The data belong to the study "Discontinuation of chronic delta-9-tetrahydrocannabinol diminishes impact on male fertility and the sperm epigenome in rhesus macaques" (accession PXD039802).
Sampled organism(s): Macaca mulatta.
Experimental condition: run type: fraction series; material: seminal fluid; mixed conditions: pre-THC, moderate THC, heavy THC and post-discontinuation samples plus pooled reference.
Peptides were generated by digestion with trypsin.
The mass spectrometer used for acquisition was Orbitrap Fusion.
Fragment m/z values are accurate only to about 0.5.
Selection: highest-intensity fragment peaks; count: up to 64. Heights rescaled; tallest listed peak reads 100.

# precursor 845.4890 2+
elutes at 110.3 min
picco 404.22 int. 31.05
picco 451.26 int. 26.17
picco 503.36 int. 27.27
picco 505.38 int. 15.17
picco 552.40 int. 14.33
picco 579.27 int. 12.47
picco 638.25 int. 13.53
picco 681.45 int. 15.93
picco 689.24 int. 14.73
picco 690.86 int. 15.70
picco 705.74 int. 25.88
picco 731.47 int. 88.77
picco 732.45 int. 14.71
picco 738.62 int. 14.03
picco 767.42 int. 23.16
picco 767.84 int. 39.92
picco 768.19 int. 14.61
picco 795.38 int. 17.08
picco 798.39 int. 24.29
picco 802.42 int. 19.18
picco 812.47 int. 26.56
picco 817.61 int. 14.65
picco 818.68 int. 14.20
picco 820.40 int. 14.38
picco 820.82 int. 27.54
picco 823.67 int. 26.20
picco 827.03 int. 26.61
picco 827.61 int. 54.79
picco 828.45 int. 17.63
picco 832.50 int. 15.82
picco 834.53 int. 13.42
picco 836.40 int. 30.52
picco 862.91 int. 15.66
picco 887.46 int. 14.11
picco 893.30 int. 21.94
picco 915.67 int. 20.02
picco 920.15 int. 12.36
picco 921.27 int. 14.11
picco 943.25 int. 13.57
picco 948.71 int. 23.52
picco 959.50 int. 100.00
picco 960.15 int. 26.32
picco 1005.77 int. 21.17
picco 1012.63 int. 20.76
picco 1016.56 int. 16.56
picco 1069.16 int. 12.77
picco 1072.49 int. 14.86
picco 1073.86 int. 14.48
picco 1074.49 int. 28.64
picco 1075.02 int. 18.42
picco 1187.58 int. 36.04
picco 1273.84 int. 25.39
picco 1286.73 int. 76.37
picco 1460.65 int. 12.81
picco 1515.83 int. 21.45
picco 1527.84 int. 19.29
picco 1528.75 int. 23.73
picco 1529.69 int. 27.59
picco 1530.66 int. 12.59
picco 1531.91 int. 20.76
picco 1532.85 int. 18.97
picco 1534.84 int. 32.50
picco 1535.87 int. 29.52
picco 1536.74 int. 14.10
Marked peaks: 404.22 [b(1)]; 503.36 [b(2)]; 731.47 [b(4)]; 732.45 [b(4) isotope]; 802.42 [b(5)]; 836.40 [prec-H2O^2]; 915.67 [b(6)]; 959.50 [y(8)]; 1016.56 [b(7)]; 1074.49 [y(9)]; 1187.58 [y(10)]; 1273.84 [b(9)]; 1286.73 [y(11)]; 1515.83 [b(11)]
Top hit: (+304.21)-VVLDAITQELER (secure)
Modifications: a TMTpro tag on the N-terminus
Explained intensity: 35%
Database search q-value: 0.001
Source protein: SWI/SNF-related matrix-associated actin-dependent regulator of chromatin subfamily A-like protein 1 (SMARCAL1, F7CQX8)
Observed mass: 1688.963 Da